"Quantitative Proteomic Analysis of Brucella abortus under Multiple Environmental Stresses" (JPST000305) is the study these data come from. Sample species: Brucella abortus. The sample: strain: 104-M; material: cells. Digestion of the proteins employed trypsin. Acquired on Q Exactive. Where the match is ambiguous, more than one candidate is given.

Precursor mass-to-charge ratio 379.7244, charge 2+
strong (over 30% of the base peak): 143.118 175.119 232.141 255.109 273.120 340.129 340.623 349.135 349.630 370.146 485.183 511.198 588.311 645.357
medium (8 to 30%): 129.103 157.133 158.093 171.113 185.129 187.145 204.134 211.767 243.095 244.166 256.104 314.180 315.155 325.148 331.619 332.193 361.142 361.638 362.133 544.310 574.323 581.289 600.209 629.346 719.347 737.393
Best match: LAELQGK
Match probability: 0.90
Formula: C33H59N9O11 | Precursor error: +1.1 ppm | Intensity explained: 12% | Precursor neutral mass: 757.434 Da | Residues whose order the peaks leave open: E3-L4, G6-K7
Fragment annotation:
129.103: y1-H2O
157.133: a2
185.129: b2
204.134: y2
314.180: y6-H2O++
332.193: y3
574.323: y5
645.357: y6